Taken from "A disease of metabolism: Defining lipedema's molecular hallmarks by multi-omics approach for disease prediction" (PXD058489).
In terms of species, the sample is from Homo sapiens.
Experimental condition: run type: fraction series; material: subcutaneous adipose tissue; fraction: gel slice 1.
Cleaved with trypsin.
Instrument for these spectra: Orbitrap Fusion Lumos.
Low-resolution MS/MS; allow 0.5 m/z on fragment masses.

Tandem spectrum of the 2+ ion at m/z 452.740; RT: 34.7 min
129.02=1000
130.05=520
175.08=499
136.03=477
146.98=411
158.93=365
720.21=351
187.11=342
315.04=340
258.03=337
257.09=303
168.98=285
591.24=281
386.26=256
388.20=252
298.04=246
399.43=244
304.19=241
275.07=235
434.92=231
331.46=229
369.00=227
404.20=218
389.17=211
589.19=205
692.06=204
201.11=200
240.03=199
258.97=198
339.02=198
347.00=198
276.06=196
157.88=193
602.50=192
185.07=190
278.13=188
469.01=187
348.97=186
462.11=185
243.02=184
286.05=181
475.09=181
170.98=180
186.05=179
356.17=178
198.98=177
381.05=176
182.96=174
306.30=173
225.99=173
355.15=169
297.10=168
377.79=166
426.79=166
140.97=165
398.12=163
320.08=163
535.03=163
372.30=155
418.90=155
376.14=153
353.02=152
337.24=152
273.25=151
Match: EKQDKEK
Estimated probability: 0.55
Peak labels:
129.02=1000 y1-18
130.05=520 ?
175.08=499 ?
136.03=477 ?
146.98=411 y1
158.93=365 ?
720.21=351 ?
187.11=342 ?
315.04=340 ?
258.03=337 b2
257.09=303 ?
168.98=285 ?
591.24=281 ?
386.26=256 b3 or y3-18
388.20=252 ?
298.04=246 ?
399.43=244 ?
304.19=241 ?
275.07=235 ?
434.92=231 ?
331.46=229 ?
369.00=227 b3-17
404.20=218 y3
389.17=211 ?
589.19=205 ?
692.06=204 ?
201.11=200 ?
240.03=199 b2-18
258.97=198 ?
339.02=198 ?
347.00=198 ?
276.06=196 ?
157.88=193 ?
602.50=192 ?
185.07=190 ?
278.13=188 ?
469.01=187 ?
348.97=186 ?
462.11=185 ?
243.02=184 ?
286.05=181 ?
475.09=181 ?
170.98=180 ?
186.05=179 ?
356.17=178 ?
198.98=177 ?
381.05=176 ?
182.96=174 ?
306.30=173 ?
225.99=173 ?
355.15=169 ?
297.10=168 ?
377.79=166 ?
426.79=166 ?
140.97=165 ?
398.12=163 ?
320.08=163 ?
535.03=163 ?
372.30=155 ?
418.90=155 ?
376.14=153 ?
353.02=152 ?
337.24=152 ?
273.25=151 ?